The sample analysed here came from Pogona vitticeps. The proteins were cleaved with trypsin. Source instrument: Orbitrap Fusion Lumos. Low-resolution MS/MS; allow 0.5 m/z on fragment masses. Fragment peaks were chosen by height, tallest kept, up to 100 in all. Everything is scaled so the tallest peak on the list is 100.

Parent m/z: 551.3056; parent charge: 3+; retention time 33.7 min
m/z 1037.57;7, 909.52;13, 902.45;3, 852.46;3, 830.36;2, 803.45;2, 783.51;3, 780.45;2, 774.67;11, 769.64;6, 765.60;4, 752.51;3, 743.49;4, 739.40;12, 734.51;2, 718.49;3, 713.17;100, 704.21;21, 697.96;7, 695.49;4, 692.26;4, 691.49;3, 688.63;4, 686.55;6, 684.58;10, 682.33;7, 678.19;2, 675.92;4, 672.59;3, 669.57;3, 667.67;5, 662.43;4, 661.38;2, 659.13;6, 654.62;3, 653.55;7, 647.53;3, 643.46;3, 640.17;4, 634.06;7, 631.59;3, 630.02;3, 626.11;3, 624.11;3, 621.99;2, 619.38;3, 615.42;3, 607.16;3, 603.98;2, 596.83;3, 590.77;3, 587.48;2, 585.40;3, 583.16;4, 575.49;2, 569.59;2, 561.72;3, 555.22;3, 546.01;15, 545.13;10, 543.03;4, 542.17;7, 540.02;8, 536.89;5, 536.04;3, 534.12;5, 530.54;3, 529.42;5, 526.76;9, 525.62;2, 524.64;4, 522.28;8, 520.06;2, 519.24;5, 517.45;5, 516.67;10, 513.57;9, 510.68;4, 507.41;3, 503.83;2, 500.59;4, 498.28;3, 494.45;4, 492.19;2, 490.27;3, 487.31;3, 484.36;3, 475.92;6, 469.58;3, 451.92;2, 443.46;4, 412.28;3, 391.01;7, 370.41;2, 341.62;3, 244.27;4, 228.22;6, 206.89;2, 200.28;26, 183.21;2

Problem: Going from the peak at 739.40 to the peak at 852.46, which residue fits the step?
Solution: The distance between the peaks is 113.06, which fits the residue mass of leucine or isoleucine (L/I), 113.08.

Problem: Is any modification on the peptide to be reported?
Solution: No, there is none to report.

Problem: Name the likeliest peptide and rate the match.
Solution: NIGTTKKGIGPTYSSK
Confidence in the match: firm

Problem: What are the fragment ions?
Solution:
- 484.36: y4
- 682.33: y6
- 739.40: y7
- 852.46: y8
- 909.52: y9
- 1037.57: y10
- 684.58: y13++
- 713.17: y14++
- 513.57: y15+++
- 228.22: b2
- 487.31: b5
- 615.42: b6
- 743.49: b7
- 200.28: a2

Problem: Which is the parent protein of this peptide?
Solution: Adenylosuccinate synthetase isozyme 1 (ADSSL1, A0A6J0VCD9), residues 173 to 188.

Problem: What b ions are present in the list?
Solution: b2, b5, b6 and b7.